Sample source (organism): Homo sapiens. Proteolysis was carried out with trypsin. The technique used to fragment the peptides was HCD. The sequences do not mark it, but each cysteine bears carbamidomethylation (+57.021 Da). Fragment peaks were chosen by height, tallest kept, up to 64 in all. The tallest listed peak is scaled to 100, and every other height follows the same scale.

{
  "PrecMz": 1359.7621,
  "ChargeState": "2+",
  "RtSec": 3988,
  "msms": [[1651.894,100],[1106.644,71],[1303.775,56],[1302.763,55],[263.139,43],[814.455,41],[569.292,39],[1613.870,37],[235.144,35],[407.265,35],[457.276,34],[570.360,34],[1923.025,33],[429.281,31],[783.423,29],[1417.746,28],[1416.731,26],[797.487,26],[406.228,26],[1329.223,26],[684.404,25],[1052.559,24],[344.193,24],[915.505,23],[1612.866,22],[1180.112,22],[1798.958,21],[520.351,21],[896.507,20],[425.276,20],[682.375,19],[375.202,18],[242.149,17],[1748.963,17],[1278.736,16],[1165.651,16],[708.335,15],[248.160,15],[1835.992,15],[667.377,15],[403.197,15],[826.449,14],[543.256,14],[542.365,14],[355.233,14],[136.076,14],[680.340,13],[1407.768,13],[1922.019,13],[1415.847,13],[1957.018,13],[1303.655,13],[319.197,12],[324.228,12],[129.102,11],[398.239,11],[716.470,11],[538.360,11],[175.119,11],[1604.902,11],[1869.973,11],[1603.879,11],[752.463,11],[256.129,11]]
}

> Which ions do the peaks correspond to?
129.102,y1-H2O
136.076,immonium Y
242.149,internal GAI
248.160,y2
256.129,b3-NH3
319.197,y3
324.228,internal PLL
344.193,b4
355.233,internal GAIL
406.228,y4
407.265,internal LPVP
425.276,internal PLLT
429.281,a5
457.276,b5
520.351,internal PVPLL
538.360,internal PLLTI
542.365,a6
569.292,y5
570.360,b6
667.377,b7-NH3
682.375,y6
684.404,b7
783.423,y7
797.487,b8
896.507,y8
1106.644,y10
1302.763,y12
1303.655,b14
1303.775,y12+i
1415.847,y13
1612.866,b17
1613.870,b17+i
1922.019,y19

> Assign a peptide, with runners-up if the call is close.
SKGAILNISSGSGMLPVPLLTIYSATK - secure, 99%

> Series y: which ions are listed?
y2, y3, y4, y5, y6, y7, y8, y10, y12, y13 and y19.

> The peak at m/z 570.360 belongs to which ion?
m/z 570.360 is labelled b6, which refers to the first 6 residues (SKGAIL), charge 1+.

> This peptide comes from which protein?
Very-long-chain 3-oxoacyl-CoA reductase (HSD17B12, Q53GQ0), residues 180 to 206.